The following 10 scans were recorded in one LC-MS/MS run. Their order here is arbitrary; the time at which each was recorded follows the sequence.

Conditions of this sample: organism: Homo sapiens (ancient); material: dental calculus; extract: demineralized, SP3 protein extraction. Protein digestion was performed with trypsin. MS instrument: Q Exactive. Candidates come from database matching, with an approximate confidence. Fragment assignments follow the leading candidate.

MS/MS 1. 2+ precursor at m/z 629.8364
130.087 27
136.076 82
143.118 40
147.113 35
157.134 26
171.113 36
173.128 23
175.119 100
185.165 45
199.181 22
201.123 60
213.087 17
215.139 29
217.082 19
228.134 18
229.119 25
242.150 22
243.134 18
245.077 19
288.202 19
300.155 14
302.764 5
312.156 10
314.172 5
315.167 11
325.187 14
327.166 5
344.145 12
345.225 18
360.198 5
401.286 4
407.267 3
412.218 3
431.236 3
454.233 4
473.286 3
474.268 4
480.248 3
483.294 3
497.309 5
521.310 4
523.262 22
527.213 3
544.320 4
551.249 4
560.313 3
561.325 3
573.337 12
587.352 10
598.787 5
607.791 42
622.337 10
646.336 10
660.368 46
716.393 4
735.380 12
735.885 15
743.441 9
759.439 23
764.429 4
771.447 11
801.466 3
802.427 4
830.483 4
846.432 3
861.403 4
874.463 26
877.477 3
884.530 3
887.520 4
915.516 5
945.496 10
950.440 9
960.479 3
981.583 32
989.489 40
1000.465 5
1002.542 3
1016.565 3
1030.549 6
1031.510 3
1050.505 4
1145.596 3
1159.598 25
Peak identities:
y1+: 175.119
y2+: 288.202
y3+: 345.225
y4+: 474.268
y5+: 573.337
y6+: 660.368
y7+: 759.439
y8+: 874.463
y9+: 989.489
y11+: 1159.598
EGI internal: 300.155
LDD internal: 344.145
Top candidate: VGLDDVSVEGIR
ID confidence: 0.99
Alternatives: n/a
tR = 59.8 min

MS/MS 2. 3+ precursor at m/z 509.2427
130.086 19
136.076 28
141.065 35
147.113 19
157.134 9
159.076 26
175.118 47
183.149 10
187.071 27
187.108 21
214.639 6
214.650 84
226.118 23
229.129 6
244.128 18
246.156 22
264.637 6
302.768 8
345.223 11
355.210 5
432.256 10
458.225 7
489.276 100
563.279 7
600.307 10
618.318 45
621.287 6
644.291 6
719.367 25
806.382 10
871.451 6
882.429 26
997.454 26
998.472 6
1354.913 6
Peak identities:
y1+: 175.118
y2+: 246.156
y3+: 345.223
y4+: 432.256
y5+: 489.276
y6+: 618.318
y7+: 719.367
y8+: 882.429
y9+: 997.454
y10++: 563.279
b2+: 187.071
b6+: 644.291
y2-NH3+: 229.129
y6-H2O+: 600.307
a2+: 159.076
SV internal: 187.108
DK internal: 244.128
DVDK internal: 458.225
imm(Y): 136.076
Top candidate: ADVDKDYTEGSVAR
ID confidence: 0.99
Alternatives: n/a
tR = 27.8 min

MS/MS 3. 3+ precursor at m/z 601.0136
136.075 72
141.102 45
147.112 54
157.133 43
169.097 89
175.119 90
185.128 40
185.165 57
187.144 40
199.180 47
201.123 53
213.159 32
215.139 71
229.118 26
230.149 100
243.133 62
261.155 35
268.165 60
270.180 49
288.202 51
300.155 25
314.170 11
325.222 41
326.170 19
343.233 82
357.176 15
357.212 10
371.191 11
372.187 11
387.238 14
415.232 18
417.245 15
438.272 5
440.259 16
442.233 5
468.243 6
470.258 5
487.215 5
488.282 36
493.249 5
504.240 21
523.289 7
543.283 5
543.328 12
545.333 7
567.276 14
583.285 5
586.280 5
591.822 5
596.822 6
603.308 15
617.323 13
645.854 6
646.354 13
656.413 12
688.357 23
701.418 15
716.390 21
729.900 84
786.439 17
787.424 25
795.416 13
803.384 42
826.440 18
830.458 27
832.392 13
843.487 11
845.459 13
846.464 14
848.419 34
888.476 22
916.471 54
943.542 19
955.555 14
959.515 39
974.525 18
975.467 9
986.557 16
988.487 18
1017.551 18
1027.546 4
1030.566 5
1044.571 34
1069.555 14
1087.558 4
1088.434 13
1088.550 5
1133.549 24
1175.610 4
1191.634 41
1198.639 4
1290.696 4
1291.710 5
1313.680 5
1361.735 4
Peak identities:
y1+: 147.112
y2+: 261.155
y4+: 504.240
y5+: 617.323
y6+: 688.357
y7+: 803.384
y8+: 916.471
y9+: 1044.571
y10+: 1191.634
y11+: 1290.696
y11++: 645.854
y12+: 1361.735
y13++: 729.900
y14++: 786.439
b2+: 230.149
b3+: 343.233
y3-H2O+: 372.187
y4-NH3+: 487.215
y9-NH3+: 1027.546
b3-H2O+: 325.222
PAV internal: 268.165
IDA internal: 300.155
LNE internal: 357.176
KID internal: 357.212
PAVF internal: 415.232
PAVFK internal: 543.328
PAVFKI internal: 656.413
y11+ isotope: 1291.710
Top candidate: TKIPAVFKIDALNENK
ID confidence: 0.99
Alternatives: n/a
tR = 61.0 min

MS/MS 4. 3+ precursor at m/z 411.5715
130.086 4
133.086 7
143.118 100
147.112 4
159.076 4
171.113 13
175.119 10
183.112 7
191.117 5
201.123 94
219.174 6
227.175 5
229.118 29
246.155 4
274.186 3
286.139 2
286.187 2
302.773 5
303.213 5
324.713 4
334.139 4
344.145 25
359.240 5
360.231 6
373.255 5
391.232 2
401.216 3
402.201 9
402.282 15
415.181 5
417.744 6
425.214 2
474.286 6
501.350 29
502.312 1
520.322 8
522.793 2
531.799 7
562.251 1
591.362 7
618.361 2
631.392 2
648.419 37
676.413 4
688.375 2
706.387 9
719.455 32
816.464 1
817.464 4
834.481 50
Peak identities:
y1+: 147.112
y2+: 303.213
y3+: 402.282
y4+: 501.350
y5+: 648.419
y5++: 324.713
y6+: 719.455
y6++: 360.231
y7+: 834.481
y7++: 417.744
y8++: 474.286
y9++: 531.799
b2+: 171.113
b3+: 286.139
y1-NH3+: 130.086
y2-NH3+: 286.187
y5-NH3+: 631.392
y7-H2O+: 816.464
y9-H2O++: 522.793
a2+: 143.118
LD-CO internal: 201.123
LD internal: 229.118
DAF internal: 334.139
DLD internal: 344.145
DLDA internal: 415.181
FVVR internal: 502.312
Top candidate: GLDLDAFVVRK
ID confidence: 0.99
Alternatives: n/a
tR = 67.0 min

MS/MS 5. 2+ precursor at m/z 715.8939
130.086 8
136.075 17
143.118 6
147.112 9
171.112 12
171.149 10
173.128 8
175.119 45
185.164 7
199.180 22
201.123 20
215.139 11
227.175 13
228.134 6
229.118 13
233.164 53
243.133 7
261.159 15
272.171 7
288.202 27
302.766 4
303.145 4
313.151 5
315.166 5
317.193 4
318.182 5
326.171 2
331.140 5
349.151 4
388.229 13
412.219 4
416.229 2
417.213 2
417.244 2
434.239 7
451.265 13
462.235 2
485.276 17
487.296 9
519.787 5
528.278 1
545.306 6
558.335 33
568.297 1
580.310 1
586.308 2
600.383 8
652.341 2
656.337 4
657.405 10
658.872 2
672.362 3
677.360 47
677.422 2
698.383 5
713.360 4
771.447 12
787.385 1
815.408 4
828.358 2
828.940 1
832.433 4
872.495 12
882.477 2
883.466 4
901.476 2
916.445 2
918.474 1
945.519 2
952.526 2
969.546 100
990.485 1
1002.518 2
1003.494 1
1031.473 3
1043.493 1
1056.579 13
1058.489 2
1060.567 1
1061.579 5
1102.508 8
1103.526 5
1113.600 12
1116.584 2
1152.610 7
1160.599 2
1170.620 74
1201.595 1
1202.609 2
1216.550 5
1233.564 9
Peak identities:
y1+: 175.119
y3+: 317.193
y4+: 388.229
y5+: 487.296
y6+: 558.335
y7+: 657.405
y8+: 771.447
y9+: 872.495
y10+: 969.546
y10++: 485.276
y11+: 1056.579
y12+: 1113.600
y13+: 1170.620
b2+: 261.159
b3+: 318.182
b5+: 462.235
y10-NH3+: 952.526
y11-H2O++: 519.787
y13-H2O+: 1152.610
a2+: 233.164
a5+: 434.239
LG-CO internal: 143.118
LG internal: 171.112
LGG internal: 228.134
PTN internal: 313.151
TNV internal: 315.166
PTNV internal: 412.219
Top candidate: FLGGSPTNVAVAAAR
ID confidence: 0.99
Alternatives: n/a
tR = 53.7 min

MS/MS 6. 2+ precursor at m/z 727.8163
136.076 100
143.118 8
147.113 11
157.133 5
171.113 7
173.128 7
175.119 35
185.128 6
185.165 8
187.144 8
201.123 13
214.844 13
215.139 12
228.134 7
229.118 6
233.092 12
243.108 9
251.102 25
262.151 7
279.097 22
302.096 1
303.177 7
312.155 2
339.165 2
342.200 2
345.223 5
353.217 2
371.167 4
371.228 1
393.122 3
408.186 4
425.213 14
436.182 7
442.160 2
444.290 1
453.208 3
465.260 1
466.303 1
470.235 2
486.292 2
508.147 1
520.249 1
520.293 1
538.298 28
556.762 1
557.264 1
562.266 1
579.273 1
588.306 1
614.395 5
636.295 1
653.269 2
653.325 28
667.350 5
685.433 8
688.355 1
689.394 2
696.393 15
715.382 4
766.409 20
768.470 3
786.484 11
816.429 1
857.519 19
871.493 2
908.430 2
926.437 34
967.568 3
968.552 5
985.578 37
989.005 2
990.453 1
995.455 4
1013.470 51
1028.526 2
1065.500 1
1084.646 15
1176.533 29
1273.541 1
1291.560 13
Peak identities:
y1+: 175.119
y2+: 262.151
y3+: 425.213
y4+: 538.298
y5+: 653.325
y6+: 766.409
y7+: 926.437
y8+: 1013.470
y9+: 1176.533
y10+: 1291.560
b2+: 279.097
b3+: 442.160
y3-NH3+: 408.186
y5-NH3+: 636.295
y7-H2O+: 908.430
y8-H2O+: 995.455
y10-H2O+: 1273.541
a2+: 251.102
ID-CO internal: 201.123
ID internal: 229.118
IDL internal: 342.200
imm(Y): 136.076
Top candidate: YDYSC[Carbamidomethyl]IDLYSR
ID confidence: 0.99
Alternatives: n/a
tR = 57.5 min

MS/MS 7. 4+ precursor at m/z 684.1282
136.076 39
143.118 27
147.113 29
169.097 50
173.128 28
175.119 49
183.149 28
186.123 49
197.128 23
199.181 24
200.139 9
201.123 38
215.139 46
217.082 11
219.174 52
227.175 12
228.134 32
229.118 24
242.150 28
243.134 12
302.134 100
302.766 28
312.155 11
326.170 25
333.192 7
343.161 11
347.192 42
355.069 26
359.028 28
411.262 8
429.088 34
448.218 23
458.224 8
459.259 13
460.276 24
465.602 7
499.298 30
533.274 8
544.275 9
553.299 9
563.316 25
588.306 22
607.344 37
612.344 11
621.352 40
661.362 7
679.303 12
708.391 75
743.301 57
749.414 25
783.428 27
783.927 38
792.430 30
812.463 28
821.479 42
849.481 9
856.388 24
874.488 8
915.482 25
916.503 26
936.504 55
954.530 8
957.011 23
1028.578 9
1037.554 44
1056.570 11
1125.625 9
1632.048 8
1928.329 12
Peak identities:
y1+: 147.113
y3+: 347.192
y4+: 460.276
y5+: 607.344
y6+: 708.391
y7+: 821.479
y8+: 936.504
y9+: 1037.554
b2+: 186.123
b3+: 333.192
b4+: 448.218
b12++: 621.352
b16++: 792.430
b19++: 957.011
b2-NH3+: 169.097
b12-H2O++: 612.344
b13-NH3++: 661.362
b16-H2O++: 783.428
GLA internal: 242.150
PTGS internal: 343.161
b16-H2O++ isotope: 783.927
Top candidate: GKFDGLAVRVPTPTGSLTDLTFIAEK
ID confidence: 0.99
Alternatives: n/a
tR = 86.0 min

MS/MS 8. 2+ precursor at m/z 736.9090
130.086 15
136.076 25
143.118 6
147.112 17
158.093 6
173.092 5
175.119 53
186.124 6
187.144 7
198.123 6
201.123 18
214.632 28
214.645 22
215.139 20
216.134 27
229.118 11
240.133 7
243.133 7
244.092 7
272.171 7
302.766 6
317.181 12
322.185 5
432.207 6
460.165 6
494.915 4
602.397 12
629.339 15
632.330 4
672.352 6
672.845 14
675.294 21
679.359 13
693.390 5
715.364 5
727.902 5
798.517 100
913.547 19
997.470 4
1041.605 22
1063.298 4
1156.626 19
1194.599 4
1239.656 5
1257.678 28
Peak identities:
y1+: 175.119
y5+: 602.397
y7+: 798.517
y8+: 913.547
y9+: 1041.605
y10+: 1156.626
y11+: 1257.678
y11++: 629.339
y12++: 693.390
b2+: 216.134
b3+: 317.181
b4+: 432.207
b6+: 675.294
y1-NH3+: 158.093
y11-H2O+: 1239.656
b2-H2O+: 198.123
precursor-H2O++: 727.902
DQ internal: 244.092
TDQD internal: 460.165
Top candidate: SKTDQDPVSVLKR
ID confidence: 0.99
Alternatives: n/a
tR = 34.9 min

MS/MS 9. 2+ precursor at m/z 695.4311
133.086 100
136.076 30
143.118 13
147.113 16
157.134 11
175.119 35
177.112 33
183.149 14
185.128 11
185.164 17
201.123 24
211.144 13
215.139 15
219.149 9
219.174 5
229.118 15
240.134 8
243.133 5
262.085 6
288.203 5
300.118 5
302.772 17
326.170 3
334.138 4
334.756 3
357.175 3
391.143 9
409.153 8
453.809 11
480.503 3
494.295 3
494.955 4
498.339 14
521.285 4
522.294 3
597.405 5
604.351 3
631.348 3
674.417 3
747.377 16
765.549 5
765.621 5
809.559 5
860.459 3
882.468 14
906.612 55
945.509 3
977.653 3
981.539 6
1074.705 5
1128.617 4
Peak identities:
y1+: 175.119
y2+: 288.203
y4+: 498.339
y5+: 597.405
y7+: 809.559
y8+: 906.612
y8++: 453.809
y9+: 977.653
y10+: 1074.705
b2+: 229.118
a2+: 201.123
DSP internal: 300.118
Top candidate: LDSPAPLVVPILR
ID confidence: 0.99
Alternatives: n/a
tR = 85.1 min

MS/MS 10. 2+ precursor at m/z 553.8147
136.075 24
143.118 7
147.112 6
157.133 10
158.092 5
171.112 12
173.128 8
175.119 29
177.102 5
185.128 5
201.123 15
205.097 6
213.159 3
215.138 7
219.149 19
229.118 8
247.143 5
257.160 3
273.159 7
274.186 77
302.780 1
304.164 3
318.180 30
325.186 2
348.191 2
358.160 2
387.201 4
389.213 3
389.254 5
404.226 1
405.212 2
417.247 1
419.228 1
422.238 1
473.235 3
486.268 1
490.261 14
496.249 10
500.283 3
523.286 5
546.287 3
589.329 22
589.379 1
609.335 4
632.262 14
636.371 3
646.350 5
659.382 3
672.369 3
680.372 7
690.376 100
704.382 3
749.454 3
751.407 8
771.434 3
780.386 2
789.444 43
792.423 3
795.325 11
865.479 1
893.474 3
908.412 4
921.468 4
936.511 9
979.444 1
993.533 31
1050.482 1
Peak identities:
y1+: 175.119
y2+: 274.186
y3+: 389.213
y4+: 490.261
y5+: 589.329
y6+: 690.376
y7+: 789.444
y8+: 936.511
y9+: 993.533
b2+: 171.112
b3+: 318.180
b4+: 417.247
y1-NH3+: 158.092
y2-NH3+: 257.160
y4-NH3+: 473.235
y6-H2O+: 672.369
y7-H2O+: 771.434
b5-H2O+: 500.283
a2+: 143.118
a4+: 389.254
VT-CO internal: 173.128
GF-CO internal: 177.102
VT internal: 201.123
GF internal: 205.097
FV-CO internal: 219.149
FV internal: 247.143
GFV internal: 304.164
FVT internal: 348.191
GFVT internal: 405.212
Top candidate: LGFVTVTDVR
ID confidence: 0.99
Alternatives: n/a
tR = 61.8 min